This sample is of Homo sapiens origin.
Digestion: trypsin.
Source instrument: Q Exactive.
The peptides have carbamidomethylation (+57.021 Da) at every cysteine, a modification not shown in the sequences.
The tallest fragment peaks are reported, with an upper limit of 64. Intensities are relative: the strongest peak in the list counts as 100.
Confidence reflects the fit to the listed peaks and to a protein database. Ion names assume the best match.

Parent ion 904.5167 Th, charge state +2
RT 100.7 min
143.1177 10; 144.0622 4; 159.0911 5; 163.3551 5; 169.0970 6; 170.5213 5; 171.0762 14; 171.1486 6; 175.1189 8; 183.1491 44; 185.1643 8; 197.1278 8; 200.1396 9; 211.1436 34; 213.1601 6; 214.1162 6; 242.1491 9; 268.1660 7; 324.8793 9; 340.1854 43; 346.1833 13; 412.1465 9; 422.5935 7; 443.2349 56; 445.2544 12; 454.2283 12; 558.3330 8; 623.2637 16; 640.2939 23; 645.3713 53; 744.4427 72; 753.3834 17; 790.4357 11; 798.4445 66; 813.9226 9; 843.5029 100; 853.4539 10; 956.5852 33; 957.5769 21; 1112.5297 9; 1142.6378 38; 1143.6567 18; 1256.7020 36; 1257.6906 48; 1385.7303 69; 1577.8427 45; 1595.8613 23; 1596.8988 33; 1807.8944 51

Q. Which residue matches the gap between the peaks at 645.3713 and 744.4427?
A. The interval measures 99.0714 and matches valine (V), residue mass 99.0684.

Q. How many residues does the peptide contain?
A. A total of 17 residues.

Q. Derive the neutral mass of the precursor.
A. Applying (m/z − 1.00728) × 2 yields 1807.019 Da.

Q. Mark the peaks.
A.
y1 175.1189
y3 346.1833
y4 445.2544
y5 558.3330
y6 645.3713
y7 744.4427
y8 843.5029
y9 956.5852
y11 1142.6378
y12 1256.7020
y13 1385.7303
y15 1595.8613
y15^2+ 798.4445
b2 213.1601
y15-H2O 1577.8427
a2 185.1643
PL-CO internal 183.1491
VP internal 197.1278
PL internal 211.1436
PLE internal 340.1854
PLEN internal 454.2283
PLENGE internal 640.2939

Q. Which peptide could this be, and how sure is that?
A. {"IVPLENGEIVVSLVNGR": "secure, 99%"}

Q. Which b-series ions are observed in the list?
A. b2.

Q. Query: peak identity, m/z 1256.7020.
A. mz=1256.7020; ion=y12; description=the last 12 residues (NGEIVVSLVNGR), charge 1+